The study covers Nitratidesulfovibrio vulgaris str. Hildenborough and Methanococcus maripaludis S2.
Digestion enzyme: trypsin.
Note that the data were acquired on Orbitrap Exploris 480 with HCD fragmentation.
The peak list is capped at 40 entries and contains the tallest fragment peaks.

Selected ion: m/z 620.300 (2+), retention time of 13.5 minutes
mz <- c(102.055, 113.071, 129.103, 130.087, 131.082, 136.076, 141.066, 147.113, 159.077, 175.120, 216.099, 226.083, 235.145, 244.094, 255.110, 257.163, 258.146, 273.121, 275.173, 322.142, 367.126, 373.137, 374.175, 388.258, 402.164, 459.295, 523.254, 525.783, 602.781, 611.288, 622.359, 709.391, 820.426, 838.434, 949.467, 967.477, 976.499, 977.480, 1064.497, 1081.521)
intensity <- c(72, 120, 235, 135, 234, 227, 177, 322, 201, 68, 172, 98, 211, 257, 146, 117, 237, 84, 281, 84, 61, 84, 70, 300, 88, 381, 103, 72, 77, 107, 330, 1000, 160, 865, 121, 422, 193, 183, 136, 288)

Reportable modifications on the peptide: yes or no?
No modification to report.

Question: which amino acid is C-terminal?
It is lysine (K).

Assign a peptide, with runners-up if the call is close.
GTNEESYALQK, 99%

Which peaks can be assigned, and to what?
y1 = 147.113; y2 = 275.173; y3 = 388.258; y4 = 459.295; y5 = 622.359; y6 = 709.391; y7 = 838.434; y8 = 967.477; y9 = 1081.521; b2 = 159.077; b3 = 273.121; b4 = 402.164; y1-H2O = 129.103; y1-NH3 = 130.087; y2-H2O = 257.163; y2-NH3 = 258.146; y7-H2O = 820.426; y8-H2O = 949.467; y9-NH3 = 1064.497; b2-H2O = 141.066; b3-H2O = 255.110; a2 = 131.082; parent-H2O++ = 611.288; int(TN) = 216.099; int(NE-H2O) = 226.083; int(NE) = 244.094; int(SYA) = 322.142; int(NEE) = 373.137; imm(E) = 102.055; imm(Y) = 136.076

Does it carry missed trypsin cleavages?
No, none.

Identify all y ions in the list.
y1, y2, y3, y4, y5, y6, y7, y8 and y9.

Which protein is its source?
F420-dependent formate dehydrogenase 2 subunit alpha (fdhA2, F1SVN3, Methanococcus maripaludis), residues 105 to 115.